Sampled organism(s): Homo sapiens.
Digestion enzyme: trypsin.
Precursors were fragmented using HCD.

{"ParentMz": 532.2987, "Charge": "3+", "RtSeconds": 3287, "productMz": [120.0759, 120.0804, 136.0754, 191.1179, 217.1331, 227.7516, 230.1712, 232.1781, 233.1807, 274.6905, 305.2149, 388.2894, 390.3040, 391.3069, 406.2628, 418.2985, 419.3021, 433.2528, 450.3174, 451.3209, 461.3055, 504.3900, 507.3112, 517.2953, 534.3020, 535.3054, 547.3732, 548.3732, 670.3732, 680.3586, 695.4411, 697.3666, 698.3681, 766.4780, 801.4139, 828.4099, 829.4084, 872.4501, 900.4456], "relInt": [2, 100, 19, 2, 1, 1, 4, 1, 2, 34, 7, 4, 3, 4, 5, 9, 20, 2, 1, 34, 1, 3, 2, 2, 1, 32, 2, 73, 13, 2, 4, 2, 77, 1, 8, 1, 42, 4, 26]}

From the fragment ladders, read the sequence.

Precursor at m/z 532.2987 and 3+, hence neutral mass 1593.874 Da.

Here is the y series, read from the C-terminus and starting from water plus a proton (19.018):
y1 451.3209: +432.3031 = K(+304.21)
y2 548.3732: +97.0523 = P
y3 695.4411: +147.0679 = F
y4 766.4780: +71.0369 = A
Difference between MH+ and the last y ion: 828.40 = a gap (residues unknown)

The b ladder begins at 1.007 (a proton) and is read from the N-terminus:
b1 406.2628: +405.2555 = T with the terminal +304.21
b2 535.3054: +129.0426 = E
b3 698.3681: +163.0627 = Y
b4 829.4084: +131.0403 = M
b5 900.4456: +71.0372 = A
End of the b ladder to MH+ - H2O: 676.43 = a gap (residues unknown)

Matched peptide: [+304.2071]-TEYMAFPK[+304.2071]. Calculated mass: 1593.872 Da.

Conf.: high, 99%
Peak labels: {"y1": 451.32, "y2": 548.37, "y2++": 274.69, "y3": 695.44, "y4": 766.48, "b1": 406.26, "b2": 535.31, "b3": 698.37, "b4": 829.41, "b5": 900.45, "b2-H2O": 517.30, "b3-H2O": 680.36, "a2": 507.31, "a3": 670.37, "a4": 801.41, "a5": 872.45, "imm. F": 120.08, "imm. Y": 136.08, "whole tag": 305.21}